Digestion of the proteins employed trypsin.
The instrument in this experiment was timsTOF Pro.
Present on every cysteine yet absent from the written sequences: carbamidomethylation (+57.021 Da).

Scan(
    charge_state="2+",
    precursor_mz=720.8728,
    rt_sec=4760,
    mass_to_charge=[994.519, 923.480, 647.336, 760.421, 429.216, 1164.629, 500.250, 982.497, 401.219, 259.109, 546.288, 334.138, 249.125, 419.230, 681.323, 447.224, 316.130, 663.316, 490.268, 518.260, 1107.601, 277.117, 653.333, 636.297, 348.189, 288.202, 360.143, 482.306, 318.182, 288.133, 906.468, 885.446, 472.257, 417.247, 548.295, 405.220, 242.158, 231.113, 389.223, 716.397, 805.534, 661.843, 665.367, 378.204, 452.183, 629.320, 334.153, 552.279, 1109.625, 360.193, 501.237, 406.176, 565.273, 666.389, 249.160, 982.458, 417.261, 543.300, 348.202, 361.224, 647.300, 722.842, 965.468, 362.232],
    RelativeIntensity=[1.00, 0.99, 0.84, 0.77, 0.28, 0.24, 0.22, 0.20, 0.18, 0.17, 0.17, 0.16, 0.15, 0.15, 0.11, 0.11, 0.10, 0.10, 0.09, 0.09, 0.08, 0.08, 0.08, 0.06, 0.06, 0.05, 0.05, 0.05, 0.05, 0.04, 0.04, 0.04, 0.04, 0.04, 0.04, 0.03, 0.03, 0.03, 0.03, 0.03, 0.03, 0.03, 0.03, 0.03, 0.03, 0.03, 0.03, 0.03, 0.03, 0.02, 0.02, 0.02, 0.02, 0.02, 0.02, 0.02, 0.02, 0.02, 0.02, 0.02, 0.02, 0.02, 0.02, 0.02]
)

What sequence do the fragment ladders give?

The neutral mass is 1439.731 Da for the 2+ precursor at m/z 720.8728.

The y-ion series, read from the C-terminus, with a start of 19.018 (water plus a proton):
y2 288.202: +269.184 = a mass that would fit L/I + R
y3 417.247: +129.045 = E
y4 546.288: +129.041 = E
y5 647.336: +101.048 = T
y6 760.421: +113.085 = L/I
y7 923.480: +163.059 = Y
y8 994.519: +71.039 = A
y9 1107.601: +113.082 = L/I
y10 1164.629: +57.028 = G
The last y ion falls 276.11 short of MH+, which corresponds to a mass that would fit E + F

Take a proton (1.007) as the start and read the b series from the N-terminus:
b2 277.117: +276.110 = a mass that would fit E + F
b3 334.138: +57.021 = G
b4 447.224: +113.086 = L/I
b5 518.260: +71.036 = A
b6 681.323: +163.063 = Y

Result: [276.110]GLAYLTEE[269.184], incomplete where a mass is shown. L is written for L/I.

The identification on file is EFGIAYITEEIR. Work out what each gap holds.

276.110 Da is EF, whose residues add up to 276.111.
269.184 Da is IR, whose residues add up to 269.185.
Its calculated mass is 1439.730 Da, and the precursor gives 1439.731.

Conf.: near certain, 99%
Explained peaks: 249.125 [a2]; 259.109 [b2-H2O]; 277.117 [b2]; 288.202 [y2]; 316.130 [b3-H2O]; 318.182 [int. FGI]; 334.138 [b3]; 348.189 [int. IAY]; 360.193 [int. YIT-H2O]; 378.204 [int. YIT]; 417.247 [y3]; 419.230 [a4]; 429.216 [b4-H2O]; 447.224 [b4]; 490.268 [a5]; 500.250 [b5-H2O]; 518.260 [b5]; 546.288 [y4]; 629.320 [y5-H2O]; 647.336 [y5]; 653.333 [a6]; 663.316 [b6-H2O]; 681.323 [b6]; 760.421 [y6]; 923.480 [y7]; 994.519 [y8]; 1107.601 [y9]; 1164.629 [y10]